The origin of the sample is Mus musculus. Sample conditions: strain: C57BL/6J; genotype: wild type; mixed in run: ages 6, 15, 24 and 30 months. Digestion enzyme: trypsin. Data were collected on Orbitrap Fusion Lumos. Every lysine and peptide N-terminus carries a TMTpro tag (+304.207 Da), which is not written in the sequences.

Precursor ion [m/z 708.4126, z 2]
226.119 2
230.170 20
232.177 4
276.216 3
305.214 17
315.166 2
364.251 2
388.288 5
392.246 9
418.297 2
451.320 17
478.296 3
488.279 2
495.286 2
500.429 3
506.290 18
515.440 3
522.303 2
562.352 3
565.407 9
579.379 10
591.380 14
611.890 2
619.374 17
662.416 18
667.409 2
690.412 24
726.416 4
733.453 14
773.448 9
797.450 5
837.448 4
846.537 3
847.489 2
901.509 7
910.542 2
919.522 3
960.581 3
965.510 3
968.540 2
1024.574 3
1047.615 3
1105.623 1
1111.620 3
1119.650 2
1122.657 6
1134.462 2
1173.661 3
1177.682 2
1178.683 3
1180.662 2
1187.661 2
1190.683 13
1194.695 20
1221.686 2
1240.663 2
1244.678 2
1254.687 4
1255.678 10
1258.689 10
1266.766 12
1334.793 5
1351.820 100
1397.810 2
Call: SNIAM[Oxidation]QK, probability 99%
Molecular formula: C48[13C]14H108N12[15N]4O18S | Calculated mass: 1414.8099 Da | Error: +0.5 ppm | Matched intensity: 43% | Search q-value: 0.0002 | Neutral mass: 1414.811 Da | Stretches of unproven order: none
Fragment ions: y1 (451.32), y2 (579.38), y3 (726.42), y4 (797.45), y5 (910.54), y6 (1024.57), b1 (392.25), b2 (506.29), b3 (619.37), b4 (690.41), b5 (837.45), b6 (965.51), y2-17 (562.35), y4-64 (733.45), y5-64 (846.54), y6-64 (960.58), b2-18 (488.28), b5-64 (773.45), b6-64 (901.51), a1 (364.25), a2 (478.30), a3 (591.38), a4 (662.42), cleaved tag (305.21)